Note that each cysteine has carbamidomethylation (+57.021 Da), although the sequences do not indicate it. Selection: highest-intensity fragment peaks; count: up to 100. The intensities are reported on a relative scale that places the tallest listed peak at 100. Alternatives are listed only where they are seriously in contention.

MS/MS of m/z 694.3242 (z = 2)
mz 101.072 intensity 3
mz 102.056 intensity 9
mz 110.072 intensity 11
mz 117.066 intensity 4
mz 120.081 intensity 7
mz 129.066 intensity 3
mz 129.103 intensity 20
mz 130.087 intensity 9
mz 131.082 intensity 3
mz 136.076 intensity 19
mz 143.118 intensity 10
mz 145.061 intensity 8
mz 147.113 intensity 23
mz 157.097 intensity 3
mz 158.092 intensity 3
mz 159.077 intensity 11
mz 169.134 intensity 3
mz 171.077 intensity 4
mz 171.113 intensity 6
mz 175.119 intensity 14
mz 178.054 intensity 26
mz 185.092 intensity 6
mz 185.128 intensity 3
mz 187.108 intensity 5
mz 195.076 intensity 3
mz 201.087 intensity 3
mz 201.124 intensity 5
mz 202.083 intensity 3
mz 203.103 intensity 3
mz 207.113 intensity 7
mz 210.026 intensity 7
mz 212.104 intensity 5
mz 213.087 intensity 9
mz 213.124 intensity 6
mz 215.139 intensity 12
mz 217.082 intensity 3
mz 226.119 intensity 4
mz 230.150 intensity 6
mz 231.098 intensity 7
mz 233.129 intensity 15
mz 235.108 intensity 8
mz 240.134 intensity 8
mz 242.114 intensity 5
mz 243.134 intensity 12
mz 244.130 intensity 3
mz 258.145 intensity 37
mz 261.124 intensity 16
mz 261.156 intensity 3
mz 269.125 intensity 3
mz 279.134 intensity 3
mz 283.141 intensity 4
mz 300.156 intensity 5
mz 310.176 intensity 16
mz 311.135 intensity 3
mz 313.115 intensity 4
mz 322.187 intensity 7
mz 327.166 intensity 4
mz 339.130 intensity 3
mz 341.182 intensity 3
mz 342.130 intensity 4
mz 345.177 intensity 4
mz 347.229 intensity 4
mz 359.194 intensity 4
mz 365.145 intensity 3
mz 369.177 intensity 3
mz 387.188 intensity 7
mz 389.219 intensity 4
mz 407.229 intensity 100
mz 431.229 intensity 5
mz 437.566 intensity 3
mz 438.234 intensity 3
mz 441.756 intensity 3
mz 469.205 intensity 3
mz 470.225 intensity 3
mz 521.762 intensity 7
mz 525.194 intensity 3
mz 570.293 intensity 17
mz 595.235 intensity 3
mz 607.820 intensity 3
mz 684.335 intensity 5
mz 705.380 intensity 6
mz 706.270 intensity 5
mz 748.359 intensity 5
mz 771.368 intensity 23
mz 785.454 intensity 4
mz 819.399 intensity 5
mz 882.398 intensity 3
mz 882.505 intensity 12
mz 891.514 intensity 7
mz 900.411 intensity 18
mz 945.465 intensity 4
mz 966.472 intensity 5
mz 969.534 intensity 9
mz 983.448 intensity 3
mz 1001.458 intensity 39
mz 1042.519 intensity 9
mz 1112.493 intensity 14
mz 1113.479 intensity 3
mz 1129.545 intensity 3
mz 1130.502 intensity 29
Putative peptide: SGIETESNYPYK
Est. probability: 99%
Calculated mass: 1386.6303 Da | Cleavages seen: 10 of 11 | Observed mass: 1386.634 Da | Stretches of unproven order: S1-G2
Labelled peaks: E immonium (102.056), a_2 (117.066), y_1-H2O (129.103), y_1-NH3 (130.087), Y immonium (136.076), GI-CO internal (143.118), b_2 (145.061), y_1 (147.113), GI internal (171.113), SN internal (202.083), ET-CO internal (203.103), ET-H2O internal (213.087), IE-CO internal (215.139), ES internal (217.082), a_3 (230.150), ET internal (231.098), YP-CO internal (233.129), b_3-H2O (240.134), IE internal (243.134), b_3 (258.145), YP internal (261.124), GIE internal (300.156), y_2 (310.176), a_4 (359.194), SNY internal (365.145), b_4-H2O (369.177), b_4 (387.188), y_3-H2O (389.219), y_3 (407.229), b_5-H2O (470.225), y_4 (570.293), y_5 (684.335), y_6 (771.368), y_7-H2O (882.398), y_7 (900.411), y_8-H2O (983.448), y_8 (1001.458), y_9-H2O (1112.493), y_9-NH3 (1113.479), y_9 (1130.502)

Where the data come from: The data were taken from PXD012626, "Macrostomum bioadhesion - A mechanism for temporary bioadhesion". The sample is from Macrostomum lignano. Conditions of this sample: strain: DV1; material: tail tissue; extract: deglycosylated. Peptides were produced with trypsin as the protease. Instrument and fragmentation method: Q Exactive, HCD.